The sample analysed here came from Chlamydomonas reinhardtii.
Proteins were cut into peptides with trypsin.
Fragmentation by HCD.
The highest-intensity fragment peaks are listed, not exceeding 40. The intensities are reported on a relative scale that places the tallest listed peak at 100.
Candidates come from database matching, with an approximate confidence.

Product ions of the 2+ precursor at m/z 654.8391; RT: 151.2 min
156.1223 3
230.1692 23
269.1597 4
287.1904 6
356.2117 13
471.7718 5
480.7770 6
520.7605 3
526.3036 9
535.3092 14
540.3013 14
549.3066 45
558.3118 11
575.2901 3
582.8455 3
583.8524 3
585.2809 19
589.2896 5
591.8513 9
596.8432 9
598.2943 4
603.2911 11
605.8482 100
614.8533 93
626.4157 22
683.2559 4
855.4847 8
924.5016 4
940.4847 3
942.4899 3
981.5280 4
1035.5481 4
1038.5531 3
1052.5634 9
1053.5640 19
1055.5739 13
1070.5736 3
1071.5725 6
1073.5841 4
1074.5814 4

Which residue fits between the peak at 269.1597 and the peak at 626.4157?
A residue mass of 357.2579, that of lysine (K) with a TMT 6/10/11-plex tag, matches the observed gap of 357.2560.

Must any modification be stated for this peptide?
Affirmative: a TMT 6/10/11-plex tag on the N-terminus, phosphorylation on S2 and a TMT 6/10/11-plex tag on K6.

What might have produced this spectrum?
[TMT6plex]-GS[Phospho]GGDK[TMT6plex]HL
Reliability: 99%
Other possibilities: none close

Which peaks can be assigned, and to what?
230.17 (whole tag), 269.16 (y2), 287.19 (b1), 356.21 (b2-H3PO4), 471.77 (b6-H3PO4 2+), 520.76 (b6 2+), 540.30 (b7-H3PO4 2+), 585.28 (b5-H3PO4), 589.29 (b7 2+), 605.85 (precursor-H3PO4 2+), 626.42 (y3), 683.26 (b5), 855.48 (y6), 924.50 (y7-H3PO4)